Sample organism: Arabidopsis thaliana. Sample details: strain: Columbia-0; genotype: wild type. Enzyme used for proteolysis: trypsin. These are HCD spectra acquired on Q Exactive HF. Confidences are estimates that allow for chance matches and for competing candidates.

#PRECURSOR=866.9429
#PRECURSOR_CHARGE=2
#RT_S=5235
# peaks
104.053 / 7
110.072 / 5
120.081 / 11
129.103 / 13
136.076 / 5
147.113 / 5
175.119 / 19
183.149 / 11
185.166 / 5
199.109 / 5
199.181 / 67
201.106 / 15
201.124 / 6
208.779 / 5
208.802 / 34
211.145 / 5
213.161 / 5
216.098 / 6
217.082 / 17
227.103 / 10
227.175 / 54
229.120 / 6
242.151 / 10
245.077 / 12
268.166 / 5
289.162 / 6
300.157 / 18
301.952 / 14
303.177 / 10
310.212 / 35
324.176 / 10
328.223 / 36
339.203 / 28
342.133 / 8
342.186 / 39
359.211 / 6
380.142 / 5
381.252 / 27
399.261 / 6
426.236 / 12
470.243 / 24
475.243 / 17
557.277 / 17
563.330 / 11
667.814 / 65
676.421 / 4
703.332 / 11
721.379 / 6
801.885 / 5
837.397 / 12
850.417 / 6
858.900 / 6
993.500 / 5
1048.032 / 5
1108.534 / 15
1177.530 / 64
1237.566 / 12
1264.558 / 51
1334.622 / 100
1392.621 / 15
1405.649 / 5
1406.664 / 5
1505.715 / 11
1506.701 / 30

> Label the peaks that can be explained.
175.119 y1 +R, 303.177 y3 +GA, 563.330 y5 +FL, 993.500 y9, 1108.534 y10 +D, 1237.566 y11 +E, 1334.622 y12 +P, 667.814 y12^2, 1405.649 y13 +A, 703.332 y13^2, 1506.701 y14 +T, 227.175 b2 +II, 328.223 b3 +T, 399.261 b4 +A, 801.885 y15-NH3^2, 310.212 b3-H2O, 381.252 b4-H2O, 199.181 a2, 199.109 int PE-CO, 201.124 int DI-CO, 217.082 int ED-CO, 227.103 int PE, 229.120 int DI, 242.151 int LGA, 245.077 int ED, 120.081 immonium F, 1406.664 y13 M+1

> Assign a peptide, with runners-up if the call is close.
IITAPEDSDDIFLGAR 0.99
Probably co-isolated: MPLQSPDDEFVWNR (2+, m/z 867.40): 289.162 y2, 342.186 b3, 470.243 b4, 475.243 y3, 557.277 b5, 721.379 y5, 850.417 y6, 1177.530 y9, 1264.558 y10, 1392.621 y11